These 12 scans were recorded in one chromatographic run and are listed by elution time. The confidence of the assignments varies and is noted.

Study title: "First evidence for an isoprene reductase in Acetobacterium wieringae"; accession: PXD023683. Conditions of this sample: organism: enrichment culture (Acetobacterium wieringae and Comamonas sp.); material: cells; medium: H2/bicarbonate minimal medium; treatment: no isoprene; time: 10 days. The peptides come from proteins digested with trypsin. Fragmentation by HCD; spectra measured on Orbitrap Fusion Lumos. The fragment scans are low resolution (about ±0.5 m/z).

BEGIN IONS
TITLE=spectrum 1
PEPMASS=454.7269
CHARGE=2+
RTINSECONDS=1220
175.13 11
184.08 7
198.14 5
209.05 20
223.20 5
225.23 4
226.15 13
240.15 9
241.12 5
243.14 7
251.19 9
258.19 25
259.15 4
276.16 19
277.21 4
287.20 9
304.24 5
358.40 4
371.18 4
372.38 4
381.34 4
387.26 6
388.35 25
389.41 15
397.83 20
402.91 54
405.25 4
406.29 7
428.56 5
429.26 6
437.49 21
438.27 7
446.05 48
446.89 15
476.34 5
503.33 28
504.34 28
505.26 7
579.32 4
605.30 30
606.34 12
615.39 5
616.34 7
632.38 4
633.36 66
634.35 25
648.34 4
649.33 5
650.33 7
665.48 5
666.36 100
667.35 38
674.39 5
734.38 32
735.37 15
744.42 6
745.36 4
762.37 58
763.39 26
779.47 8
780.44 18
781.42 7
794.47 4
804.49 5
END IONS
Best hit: QFEDLTR
Certainty: fairly confident, 90%
Elemental formula: C39H61N11O14 | Mass error: -0.8 ppm | Precursor neutral mass: 907.439 Da
Fragment annotation:
y1: 175.13
y4: 504.34
y5: 633.36
y6: 780.44
b3: 405.25
b6: 734.38
b3-H2O: 387.26
a5: 605.30
b2-H2O or y2-H2O: 258.19
b2 or y2: 276.16
p-H2O^2: 446.05
y4 M+1: 505.26
y5 M+1: 634.35
b6 M+1: 735.37
y6 M+1: 781.42

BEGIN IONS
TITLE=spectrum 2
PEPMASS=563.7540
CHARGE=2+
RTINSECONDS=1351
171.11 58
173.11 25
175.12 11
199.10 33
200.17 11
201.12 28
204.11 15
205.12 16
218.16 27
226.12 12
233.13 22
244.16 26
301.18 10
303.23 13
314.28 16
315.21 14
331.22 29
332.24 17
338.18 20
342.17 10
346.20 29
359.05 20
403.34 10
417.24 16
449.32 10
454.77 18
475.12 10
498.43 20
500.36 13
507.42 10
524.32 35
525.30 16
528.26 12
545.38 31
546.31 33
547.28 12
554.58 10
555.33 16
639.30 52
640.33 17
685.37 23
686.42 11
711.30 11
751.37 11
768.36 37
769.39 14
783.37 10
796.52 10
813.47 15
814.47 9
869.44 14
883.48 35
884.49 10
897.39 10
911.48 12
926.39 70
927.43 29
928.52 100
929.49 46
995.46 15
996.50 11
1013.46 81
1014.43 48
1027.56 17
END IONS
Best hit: none found
Precursor neutral mass: 1125.493 Da

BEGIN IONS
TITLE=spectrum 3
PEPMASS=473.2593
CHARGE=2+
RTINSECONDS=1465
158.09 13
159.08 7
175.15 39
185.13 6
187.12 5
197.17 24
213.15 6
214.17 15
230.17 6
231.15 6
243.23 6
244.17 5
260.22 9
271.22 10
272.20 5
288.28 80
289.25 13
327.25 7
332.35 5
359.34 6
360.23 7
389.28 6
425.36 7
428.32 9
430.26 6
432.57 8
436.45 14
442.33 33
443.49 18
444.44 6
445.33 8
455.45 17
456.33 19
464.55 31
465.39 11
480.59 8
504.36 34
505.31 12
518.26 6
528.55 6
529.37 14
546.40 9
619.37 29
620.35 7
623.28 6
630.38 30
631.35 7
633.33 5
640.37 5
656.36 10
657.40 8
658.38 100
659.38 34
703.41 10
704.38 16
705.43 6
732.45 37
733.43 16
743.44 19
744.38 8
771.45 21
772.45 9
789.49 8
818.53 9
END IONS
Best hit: GRLDSELR
Certainty: fairly confident, 95%
Elemental formula: C38H68N14O14 | Mass error: +0.1 ppm | Precursor neutral mass: 944.504 Da
Fragment annotation:
y1: 175.15
y2: 288.28
y4: 504.36
y5: 619.37
y6: 732.45
b2: 214.17
b3: 327.25
b4: 442.33
b5: 529.37
b6: 658.38
b7: 771.45
y1-NH3: 158.09
y2-NH3: 271.22
b2-NH3: 197.17
b4-NH3: 425.36
b6-H2O: 640.37
a7: 743.44
p-H2O^2: 464.55
y4 M+1: 505.31
y5 M+1: 620.35
b6 M+1: 659.38
y6 M+1: 733.43
b7 M+1: 772.45

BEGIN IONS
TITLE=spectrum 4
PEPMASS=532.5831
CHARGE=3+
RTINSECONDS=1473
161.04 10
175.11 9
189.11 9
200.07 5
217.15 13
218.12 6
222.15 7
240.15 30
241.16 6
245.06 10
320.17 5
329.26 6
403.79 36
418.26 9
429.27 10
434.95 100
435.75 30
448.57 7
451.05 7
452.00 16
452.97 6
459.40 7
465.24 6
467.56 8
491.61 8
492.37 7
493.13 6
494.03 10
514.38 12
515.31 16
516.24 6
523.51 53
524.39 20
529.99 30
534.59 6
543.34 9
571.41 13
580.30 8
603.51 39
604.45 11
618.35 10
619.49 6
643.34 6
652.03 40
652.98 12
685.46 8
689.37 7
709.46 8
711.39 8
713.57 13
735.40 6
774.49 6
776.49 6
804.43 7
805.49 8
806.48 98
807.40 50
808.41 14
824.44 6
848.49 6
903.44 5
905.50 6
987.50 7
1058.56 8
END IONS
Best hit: not identified
Precursor neutral mass: 1594.727 Da

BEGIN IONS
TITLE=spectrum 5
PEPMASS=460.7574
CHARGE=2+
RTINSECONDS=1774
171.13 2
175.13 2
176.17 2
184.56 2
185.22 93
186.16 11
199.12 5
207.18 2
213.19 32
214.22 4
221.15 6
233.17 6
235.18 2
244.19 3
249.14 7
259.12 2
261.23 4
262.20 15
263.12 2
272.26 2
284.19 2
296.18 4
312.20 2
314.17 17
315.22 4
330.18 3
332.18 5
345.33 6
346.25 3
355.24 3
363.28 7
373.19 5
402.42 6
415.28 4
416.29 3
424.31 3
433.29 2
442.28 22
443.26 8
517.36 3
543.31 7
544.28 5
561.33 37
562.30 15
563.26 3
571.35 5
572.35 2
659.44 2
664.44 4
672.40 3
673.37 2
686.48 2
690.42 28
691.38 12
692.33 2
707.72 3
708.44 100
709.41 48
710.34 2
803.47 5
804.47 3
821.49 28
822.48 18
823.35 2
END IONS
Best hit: VLFTPTDK
Certainty: leaning, 80%
Other candidates: something else (doubtful, 20%)
Precursor neutral mass: 919.500 Da
Fragment annotation:
y2: 262.20
y3: 363.28
y5: 561.33
y6: 708.44
y7: 821.49
b2: 213.19
b6: 659.44
y2-H2O: 244.19
y4-H2O: 442.28
y5-H2O: 543.31
y6-H2O: 690.42
y7-H2O: 803.47
a2: 185.22
y4-H2O M+1: 443.26
y5 M+1: 562.30
y6 M+1: 709.41
y7 M+1: 822.48

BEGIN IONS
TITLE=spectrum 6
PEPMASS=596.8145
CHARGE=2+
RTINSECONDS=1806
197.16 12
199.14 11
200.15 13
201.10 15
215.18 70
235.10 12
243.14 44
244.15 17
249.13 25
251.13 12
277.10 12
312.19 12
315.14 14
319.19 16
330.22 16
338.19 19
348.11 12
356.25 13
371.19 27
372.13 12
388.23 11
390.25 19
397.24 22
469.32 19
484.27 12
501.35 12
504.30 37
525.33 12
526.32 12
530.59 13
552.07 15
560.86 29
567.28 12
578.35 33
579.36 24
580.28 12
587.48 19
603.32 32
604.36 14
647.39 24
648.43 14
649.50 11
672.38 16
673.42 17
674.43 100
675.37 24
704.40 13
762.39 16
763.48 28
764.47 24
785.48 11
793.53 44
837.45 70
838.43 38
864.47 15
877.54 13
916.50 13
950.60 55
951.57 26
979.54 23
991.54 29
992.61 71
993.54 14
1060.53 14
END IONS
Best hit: EILYAVNAGDK
Certainty: confident, 98%
Elemental formula: C53H85N13O18 | Mass error: +0.7 ppm | Precursor neutral mass: 1191.614 Da
Fragment annotation:
y3: 319.19
y4: 390.25
y5: 504.30
y6: 603.32
y7: 674.43
y8: 837.45
y9: 950.60
b2: 243.14
b3: 356.25
b4-H2O: 501.35
b7-H2O: 785.48
a2: 215.18
y6 M+1: 604.36
y7 M+1: 675.37
y8 M+1: 838.43
y9 M+1: 951.57

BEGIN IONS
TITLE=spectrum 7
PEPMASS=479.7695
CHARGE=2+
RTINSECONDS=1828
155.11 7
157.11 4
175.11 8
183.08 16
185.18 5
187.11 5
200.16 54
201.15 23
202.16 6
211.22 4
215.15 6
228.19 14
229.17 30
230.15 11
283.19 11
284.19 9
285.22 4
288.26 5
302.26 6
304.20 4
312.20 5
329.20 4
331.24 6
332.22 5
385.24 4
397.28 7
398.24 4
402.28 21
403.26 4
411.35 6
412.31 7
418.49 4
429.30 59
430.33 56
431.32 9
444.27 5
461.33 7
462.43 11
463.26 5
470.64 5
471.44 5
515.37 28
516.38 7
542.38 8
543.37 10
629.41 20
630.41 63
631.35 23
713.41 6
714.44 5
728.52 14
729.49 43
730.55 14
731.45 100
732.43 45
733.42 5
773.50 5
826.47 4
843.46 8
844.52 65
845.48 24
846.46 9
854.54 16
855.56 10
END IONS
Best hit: NLTDIAGVR
Certainty: fairly confident, 95%
Elemental formula: C40H71N13O14 | Mass error: +0.1 ppm | Precursor neutral mass: 957.524 Da
Fragment annotation:
y1: 175.11
y3: 331.24
y4: 402.28
y5: 515.37
y6: 630.41
y7: 731.45
y8: 844.52
b2: 228.19
b3: 329.20
b4: 444.27
y1-H2O: 157.11
y4-NH3: 385.24
y7-H2O: 713.41
y8-H2O: 826.47
b2-NH3: 211.22
b3-NH3: 312.20
a2: 200.16
y4 M+1: 403.26
y5 M+1: 516.38
y6 M+1: 631.35
y7 M+1: 732.43
y8 M+1: 845.48

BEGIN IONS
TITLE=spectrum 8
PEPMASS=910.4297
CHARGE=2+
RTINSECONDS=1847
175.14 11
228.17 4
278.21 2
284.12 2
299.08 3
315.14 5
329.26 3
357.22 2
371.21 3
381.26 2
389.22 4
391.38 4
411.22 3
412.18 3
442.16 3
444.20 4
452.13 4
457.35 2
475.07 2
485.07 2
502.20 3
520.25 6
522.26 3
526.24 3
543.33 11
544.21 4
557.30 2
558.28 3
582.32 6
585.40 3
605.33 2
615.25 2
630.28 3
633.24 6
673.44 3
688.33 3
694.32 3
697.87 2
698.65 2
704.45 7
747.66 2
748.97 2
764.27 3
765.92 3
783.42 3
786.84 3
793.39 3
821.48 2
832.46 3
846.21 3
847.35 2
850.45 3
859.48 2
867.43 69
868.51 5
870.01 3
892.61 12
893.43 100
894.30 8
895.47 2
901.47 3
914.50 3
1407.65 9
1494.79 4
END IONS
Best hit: unassigned
Precursor neutral mass: 1818.845 Da

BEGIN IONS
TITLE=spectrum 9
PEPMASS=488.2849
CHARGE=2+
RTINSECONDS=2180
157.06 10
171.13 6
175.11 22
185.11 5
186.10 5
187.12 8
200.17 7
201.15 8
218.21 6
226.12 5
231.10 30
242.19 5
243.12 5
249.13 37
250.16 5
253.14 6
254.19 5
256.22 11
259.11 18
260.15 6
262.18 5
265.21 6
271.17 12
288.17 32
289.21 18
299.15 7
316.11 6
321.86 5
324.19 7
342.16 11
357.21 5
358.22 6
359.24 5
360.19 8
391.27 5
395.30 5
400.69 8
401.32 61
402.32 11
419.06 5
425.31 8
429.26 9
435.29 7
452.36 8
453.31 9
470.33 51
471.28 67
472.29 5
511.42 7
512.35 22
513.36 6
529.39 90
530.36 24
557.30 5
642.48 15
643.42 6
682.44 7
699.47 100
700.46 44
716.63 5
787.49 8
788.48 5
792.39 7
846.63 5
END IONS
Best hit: EFGLQIIR
Certainty: confident, 99%
Elemental formula: C45H74N12O12 | Mass error: +0.3 ppm | Precursor neutral mass: 974.555 Da
Fragment annotation:
y1: 175.11
y2: 288.17
y3: 401.32
y4: 529.39
y4^2: 265.21
y5: 642.48
y6: 699.47
y7: 846.63
y1-H2O: 157.06
y2-NH3: 271.17
y4-NH3: 512.35
y6-NH3: 682.44
b2-H2O: 259.11
b3-H2O: 316.11
b4-H2O: 429.26
b5-H2O: 557.30
a2: 249.13
y3 M+1: 402.32
y4-NH3 M+1: 513.36
y4 M+1: 530.36
y5 M+1: 643.42
y6 M+1: 700.46

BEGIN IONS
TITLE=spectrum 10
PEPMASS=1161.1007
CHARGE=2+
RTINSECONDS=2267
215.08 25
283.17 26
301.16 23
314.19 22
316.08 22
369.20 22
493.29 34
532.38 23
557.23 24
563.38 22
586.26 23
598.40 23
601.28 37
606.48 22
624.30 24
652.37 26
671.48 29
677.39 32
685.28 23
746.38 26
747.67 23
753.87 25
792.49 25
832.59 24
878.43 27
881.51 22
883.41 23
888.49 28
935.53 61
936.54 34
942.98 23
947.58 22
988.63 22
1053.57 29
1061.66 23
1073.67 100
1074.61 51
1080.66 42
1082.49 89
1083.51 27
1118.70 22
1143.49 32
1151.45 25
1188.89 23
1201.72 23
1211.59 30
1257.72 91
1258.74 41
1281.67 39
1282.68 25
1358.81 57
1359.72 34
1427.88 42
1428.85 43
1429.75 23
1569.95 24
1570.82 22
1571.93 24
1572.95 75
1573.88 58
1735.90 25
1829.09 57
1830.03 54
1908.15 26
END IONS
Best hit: unknown
Precursor neutral mass: 2320.187 Da

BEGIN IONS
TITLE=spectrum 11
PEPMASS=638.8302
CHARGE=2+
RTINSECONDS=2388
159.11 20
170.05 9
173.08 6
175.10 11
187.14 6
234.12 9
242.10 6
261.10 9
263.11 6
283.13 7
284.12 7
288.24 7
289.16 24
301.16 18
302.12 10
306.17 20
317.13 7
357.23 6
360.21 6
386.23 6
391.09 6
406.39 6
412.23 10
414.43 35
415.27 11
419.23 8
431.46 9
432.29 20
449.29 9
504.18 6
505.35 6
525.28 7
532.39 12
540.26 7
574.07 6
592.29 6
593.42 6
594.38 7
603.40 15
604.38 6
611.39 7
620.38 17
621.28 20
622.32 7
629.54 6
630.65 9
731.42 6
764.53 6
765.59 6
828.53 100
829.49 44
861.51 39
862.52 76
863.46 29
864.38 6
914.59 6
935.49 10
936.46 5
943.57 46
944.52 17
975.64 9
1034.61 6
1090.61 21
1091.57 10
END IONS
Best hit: WFDPQAIMLR
Certainty: confident, 99%
Elemental formula: C60H89N15O14S | Mass error: +1.9 ppm | Precursor neutral mass: 1275.646 Da
Fragment annotation:
y1: 175.10
y2: 288.24
y3: 419.23
y4: 532.39
y5: 603.40
y6: 731.42
y7: 828.53
y8: 943.57
y9: 1090.61
b3: 449.29
b2-NH3: 317.13
a2: 306.17
y5 M+1: 604.38
y7 M+1: 829.49
y8 M+1: 944.52
y9 M+1: 1091.57

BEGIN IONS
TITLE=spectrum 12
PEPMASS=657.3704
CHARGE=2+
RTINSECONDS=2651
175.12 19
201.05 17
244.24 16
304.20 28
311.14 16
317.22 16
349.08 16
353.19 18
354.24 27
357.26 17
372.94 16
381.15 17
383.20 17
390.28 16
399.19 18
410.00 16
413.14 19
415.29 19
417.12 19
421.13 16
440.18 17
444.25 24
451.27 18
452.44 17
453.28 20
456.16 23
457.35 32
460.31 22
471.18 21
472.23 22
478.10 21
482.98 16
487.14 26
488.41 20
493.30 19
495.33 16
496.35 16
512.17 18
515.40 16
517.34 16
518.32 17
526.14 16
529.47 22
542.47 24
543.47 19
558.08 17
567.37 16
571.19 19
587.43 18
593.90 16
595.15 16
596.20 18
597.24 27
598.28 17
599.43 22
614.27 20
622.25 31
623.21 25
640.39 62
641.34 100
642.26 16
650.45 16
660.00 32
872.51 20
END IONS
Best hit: unassigned
Precursor neutral mass: 1312.726 Da